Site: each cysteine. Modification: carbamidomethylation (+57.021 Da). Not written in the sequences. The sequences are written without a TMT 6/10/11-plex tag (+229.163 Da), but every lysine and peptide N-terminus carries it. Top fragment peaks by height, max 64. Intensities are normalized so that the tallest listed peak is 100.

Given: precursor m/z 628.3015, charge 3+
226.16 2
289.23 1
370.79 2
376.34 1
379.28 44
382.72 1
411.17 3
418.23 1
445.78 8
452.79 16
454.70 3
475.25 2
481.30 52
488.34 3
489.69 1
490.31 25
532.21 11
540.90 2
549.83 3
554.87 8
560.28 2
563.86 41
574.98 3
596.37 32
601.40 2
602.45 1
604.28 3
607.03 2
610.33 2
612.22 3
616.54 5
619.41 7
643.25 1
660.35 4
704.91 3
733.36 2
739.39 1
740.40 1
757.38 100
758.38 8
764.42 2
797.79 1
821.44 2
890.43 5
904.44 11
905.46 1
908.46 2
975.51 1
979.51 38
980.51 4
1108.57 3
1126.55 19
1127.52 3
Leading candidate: QENYGSAFPQGGENR - near certain
Molecular formula: C77[13C]4H120N23[15N]O28 | Mass error: +1.0 ppm | Share of listed intensity explained: 83% | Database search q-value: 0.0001 | From protein: Zinc finger protein with KRAB and SCAN domains 1 (ZKSCAN1, P17029) | Location: 257-271 | Organism: Homo sapiens | Order taken from the database: Q1-N3, G12-R15
Identified fragments:
y(7)^2 379.28
y(8)^2 452.79
b(6)^2 454.70
y(4) 475.25
b(7)-H2O^2 481.30
y(9)^2 488.34
b(7)^2 490.31
y(5) 532.21
b(8)-H2O^2 554.87
b(8)^2 563.86
b(3) 601.40
b(3) iso1 602.45
b(9)^2 612.22
y(6) 660.35
b(11)^2 704.91
y(7) 757.38
y(7) iso1 758.38
b(4) 764.42
b(5) 821.44
b(6)-H2O 890.43
y(8) 904.44
y(8) iso1 905.46
b(6) 908.46
y(9) 975.51
b(7) 979.51
b(7) iso1 980.51
b(8)-H2O 1108.57
b(8) 1126.55
b(8) iso1 1127.52

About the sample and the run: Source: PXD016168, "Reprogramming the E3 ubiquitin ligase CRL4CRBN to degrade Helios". Species of origin: Homo sapiens. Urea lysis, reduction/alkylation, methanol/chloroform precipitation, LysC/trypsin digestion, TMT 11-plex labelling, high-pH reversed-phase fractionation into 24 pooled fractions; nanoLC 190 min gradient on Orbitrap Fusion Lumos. Experimental condition: run type: fraction series; strain: Jurkat; material: cells; health: T-cell acute lymphoblastic leukemia cell line; time: 4 hours; tmt channels: vehicle (DMSO) x3, ALV1 1 µM, ALV2 1 µM; fraction: 10. Digested with trypsin. Instrument: Orbitrap Fusion Lumos (fragmentation by CID). Expect fragment mass errors of up to 0.5 m/z.